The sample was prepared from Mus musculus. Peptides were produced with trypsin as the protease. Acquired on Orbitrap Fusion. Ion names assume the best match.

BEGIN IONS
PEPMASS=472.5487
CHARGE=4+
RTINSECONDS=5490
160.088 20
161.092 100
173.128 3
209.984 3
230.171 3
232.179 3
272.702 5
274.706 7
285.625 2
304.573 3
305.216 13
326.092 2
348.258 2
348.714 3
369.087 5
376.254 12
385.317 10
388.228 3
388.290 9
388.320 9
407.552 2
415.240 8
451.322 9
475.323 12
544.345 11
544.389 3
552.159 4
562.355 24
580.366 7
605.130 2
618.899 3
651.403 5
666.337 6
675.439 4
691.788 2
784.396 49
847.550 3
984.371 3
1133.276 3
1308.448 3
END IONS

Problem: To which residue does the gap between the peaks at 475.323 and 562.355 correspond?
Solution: The gap comes to 87.032. The residue that fits is serine (S), residue mass 87.032.

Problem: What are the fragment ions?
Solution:
| m/z | ion |
|---|---|
| 305.216 | intact tag |
| 348.258 | a(1) |
| 376.254 | b(1) |
| 451.322 | y(1) |
| 475.323 | b(2) |
| 544.345 | b(3)-H2O |
| 562.355 | b(3) |
| 580.366 | y(2) |
| 618.899 | b(6)(2+) |
| 651.403 | y(3) |
| 675.439 | b(4) |

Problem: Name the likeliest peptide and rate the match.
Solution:
* [+304.2071]-AVSIEK[+304.2071]AEK[+304.2071] - almost certain

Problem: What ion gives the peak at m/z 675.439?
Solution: At m/z 675.439: b(4), corresponding to the first 4 residues (AVSI), charge 1+.